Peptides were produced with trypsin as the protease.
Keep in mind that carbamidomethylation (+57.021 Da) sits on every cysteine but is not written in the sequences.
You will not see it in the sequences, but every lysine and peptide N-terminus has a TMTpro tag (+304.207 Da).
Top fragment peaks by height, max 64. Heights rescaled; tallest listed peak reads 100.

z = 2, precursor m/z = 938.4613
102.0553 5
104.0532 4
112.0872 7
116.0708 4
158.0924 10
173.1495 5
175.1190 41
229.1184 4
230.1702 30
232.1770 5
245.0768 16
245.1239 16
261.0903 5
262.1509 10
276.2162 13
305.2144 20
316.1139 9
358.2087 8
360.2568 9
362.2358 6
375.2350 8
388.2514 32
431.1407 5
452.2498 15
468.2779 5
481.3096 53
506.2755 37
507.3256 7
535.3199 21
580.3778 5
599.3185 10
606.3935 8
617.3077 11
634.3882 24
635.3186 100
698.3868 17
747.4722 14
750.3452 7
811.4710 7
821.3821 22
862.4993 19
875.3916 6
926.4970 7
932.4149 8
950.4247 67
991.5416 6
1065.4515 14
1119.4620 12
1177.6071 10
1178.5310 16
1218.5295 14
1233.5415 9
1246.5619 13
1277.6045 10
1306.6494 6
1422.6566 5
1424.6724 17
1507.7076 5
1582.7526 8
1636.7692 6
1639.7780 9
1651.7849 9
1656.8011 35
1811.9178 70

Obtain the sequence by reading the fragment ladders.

The precursor ion at m/z 938.4613 carries charge 2+, so its neutral mass is 1874.908 Da.

With water plus a proton (19.018) as the starting point, the y ladder from the C-terminus reads:
y1 175.1190: +156.1012 = R
y2 262.1509: +87.0319 = S
y3 375.2350: +113.0841 = L/I
y4 506.2755: +131.0405 = M
y5 635.3186: +129.0431 = E
y6 750.3452: +115.0266 = D
y7 821.3821: +71.0369 = A
y8 950.4247: +129.0426 = E
y9 1065.4515: +115.0268 = D
y10 1178.5310: +113.0795 = L/I
y11 1277.6045: +99.0735 = V
y12 1424.6724: +147.0679 = F
From the final y ion to the full peptide (MH+): 451.24 = M(+15.99) with the terminal +304.21

b series, reading in from the N-terminus, initial value a proton (1.007):
b1 452.2498: +451.2425 = M(+15.99) with the terminal +304.21
b2 599.3185: +147.0687 = F
b3 698.3868: +99.0683 = V
b4 811.4710: +113.0842 = L/I
b5 926.4970: +115.0260 = D

The matched sequence, M[+15.9949]FVLDEADEMLSR, has a theoretical mass of 1874.908 Da. Caveat: nothing in these steps tells L from I.

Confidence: 0.99
Fragment ions: y5 (635.32), y8 (950.42), y1 (175.12), y4 (506.28), b3-CH4SO (634.39), y7 (821.38), b2-CH4SO (535.32), whole tag (305.21), b5-CH4SO (862.50), y12 (1424.67), b3 (698.39), internal DE (245.08), y10 (1178.53), y2-NH3 (245.12), b1 (452.25), b4-CH4SO (747.47), y9 (1065.45), y5-H2O (617.31), b2 (599.32), y2 (262.15), b8-CH4SO (1177.61), y1-NH3 (158.09), y11 (1277.60), internal DEA (316.11), y8-H2O (932.41), y3 (375.24), y3-NH3 (358.21), R-NH3 immonium (112.09), y6 (750.35), b5 (926.50), b4 (811.47), b6-CH4SO (991.54), b9-CH4SO (1306.65), E immonium (102.06), internal EM (261.09), internal DEAD (431.14), internal LD (229.12), M immonium (104.05)